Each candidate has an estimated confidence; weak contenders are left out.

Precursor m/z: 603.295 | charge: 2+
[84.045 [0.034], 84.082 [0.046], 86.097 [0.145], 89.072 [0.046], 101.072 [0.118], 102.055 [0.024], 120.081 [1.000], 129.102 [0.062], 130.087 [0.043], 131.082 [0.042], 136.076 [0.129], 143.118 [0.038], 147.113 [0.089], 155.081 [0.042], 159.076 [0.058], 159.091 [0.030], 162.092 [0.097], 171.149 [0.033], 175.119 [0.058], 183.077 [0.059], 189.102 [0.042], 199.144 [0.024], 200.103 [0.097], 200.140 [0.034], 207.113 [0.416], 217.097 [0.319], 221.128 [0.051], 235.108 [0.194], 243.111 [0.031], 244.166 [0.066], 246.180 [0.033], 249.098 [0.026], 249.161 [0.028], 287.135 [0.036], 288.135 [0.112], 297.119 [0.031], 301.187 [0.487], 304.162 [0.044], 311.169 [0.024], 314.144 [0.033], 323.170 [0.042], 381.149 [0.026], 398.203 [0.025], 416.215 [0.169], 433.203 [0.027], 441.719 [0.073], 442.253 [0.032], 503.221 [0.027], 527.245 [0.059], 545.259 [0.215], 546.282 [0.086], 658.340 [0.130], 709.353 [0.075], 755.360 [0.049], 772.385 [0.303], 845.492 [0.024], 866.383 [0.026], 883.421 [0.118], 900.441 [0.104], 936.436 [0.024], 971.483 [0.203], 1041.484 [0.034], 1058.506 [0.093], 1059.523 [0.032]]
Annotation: {"147.113": "y1", "244.166": "y2", "301.187": "y3", "416.215": "y4", "545.259": "y5", "658.340": "y6", "772.385": "y7", "900.441": "y8", "971.483": "y9", "1058.506": "y10", "235.108": "b2", "129.102": "y1-H2O", "130.087": "y1-NH3", "398.203": "y4-H2O", "527.245": "y5-H2O", "755.360": "y7-NH3", "883.421": "y8-NH3", "441.719": "y8-H2O++", "217.097": "b2-H2O", "288.135": "b3-H2O", "207.113": "a2", "131.082": "internal-SA-CO", "155.081": "internal-GP", "159.076": "internal-SA", "200.103": "internal-AQ", "243.111": "internal-QN", "287.135": "internal-SAQ", "314.144": "internal-AQN", "84.045": "immonium E-H2O", "84.082": "immonium K-NH3", "86.097": "immonium L/I", "101.072": "immonium Q", "102.055": "immonium E", "120.081": "immonium F"}
Assignment: FSAQNIEDGPK (confidence 99%)
Mods: none; Matched intensity: 80%; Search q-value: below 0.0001; Organism: Caenorhabditis elegans; Observed mass: 1204.575 Da

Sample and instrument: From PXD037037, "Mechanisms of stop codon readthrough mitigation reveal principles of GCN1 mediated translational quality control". Species listed for the study: Caenorhabditis elegans and Homo sapiens. The protein sample was treated with trypsin for digestion. Acquisition: HCD on Q Exactive HF.